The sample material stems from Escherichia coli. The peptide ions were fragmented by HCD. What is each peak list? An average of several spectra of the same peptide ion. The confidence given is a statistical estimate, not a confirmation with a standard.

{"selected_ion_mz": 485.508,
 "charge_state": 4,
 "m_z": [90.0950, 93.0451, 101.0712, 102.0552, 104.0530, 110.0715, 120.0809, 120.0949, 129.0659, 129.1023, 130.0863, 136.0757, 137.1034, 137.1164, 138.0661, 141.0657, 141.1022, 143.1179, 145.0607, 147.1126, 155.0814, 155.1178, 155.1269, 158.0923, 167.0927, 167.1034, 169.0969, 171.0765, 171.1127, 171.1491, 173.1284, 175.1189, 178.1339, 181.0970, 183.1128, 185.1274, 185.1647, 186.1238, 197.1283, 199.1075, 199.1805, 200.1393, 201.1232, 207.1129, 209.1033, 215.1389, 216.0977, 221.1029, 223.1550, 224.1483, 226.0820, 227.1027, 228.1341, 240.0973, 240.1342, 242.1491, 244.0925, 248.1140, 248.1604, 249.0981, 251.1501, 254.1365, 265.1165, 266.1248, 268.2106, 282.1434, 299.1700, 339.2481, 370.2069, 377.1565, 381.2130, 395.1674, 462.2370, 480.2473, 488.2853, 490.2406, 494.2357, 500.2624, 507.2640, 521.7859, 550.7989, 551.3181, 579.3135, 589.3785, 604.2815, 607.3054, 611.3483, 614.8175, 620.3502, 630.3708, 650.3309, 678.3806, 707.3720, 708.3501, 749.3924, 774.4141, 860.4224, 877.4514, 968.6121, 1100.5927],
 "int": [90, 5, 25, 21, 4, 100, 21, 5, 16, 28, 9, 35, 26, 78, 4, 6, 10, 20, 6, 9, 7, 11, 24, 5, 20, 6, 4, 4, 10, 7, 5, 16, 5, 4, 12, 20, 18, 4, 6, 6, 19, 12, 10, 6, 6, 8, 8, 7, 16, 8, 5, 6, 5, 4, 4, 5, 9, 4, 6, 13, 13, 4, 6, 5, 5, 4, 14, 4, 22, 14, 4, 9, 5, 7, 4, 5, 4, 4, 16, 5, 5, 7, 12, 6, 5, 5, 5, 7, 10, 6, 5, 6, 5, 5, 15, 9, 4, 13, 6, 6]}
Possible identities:
- PTVQANEVSK[+8.0142]QELHAGGR[+10.0083] [firm]
Mods: a heavy SILAC label on K10 and a heavy SILAC label on R18; Calculated monoisotopic mass: 1938.0038 Da; Bond coverage: 10 of 17; Protein match: G/U mismatch-specific DNA glycosylase (mug, P0A9H1); Position in protein: 73-90; Residues whose order the peaks leave open: P1-T2, V3-V8, S9-K10
Peaks accounted for:
  101.0712 imm. Q
  102.0552 imm. E
  110.0715 imm. H
  171.1127 a2
  181.0970 b2-H2O
  185.1274 y1
  199.1075 b2
  242.1491 y2
  254.1365 y5(2+)
  266.1248 internal HAG
  282.1434 y3-NH3
  299.1700 y3
  370.2069 y4
  480.2473 b5-NH3
  490.2406 y5-NH3
  507.2640 y5
  550.7989 y10(2+)
  620.3502 y6
  749.3924 y7
  860.4224 y8-NH3
  877.4514 y8
  1100.5927 y10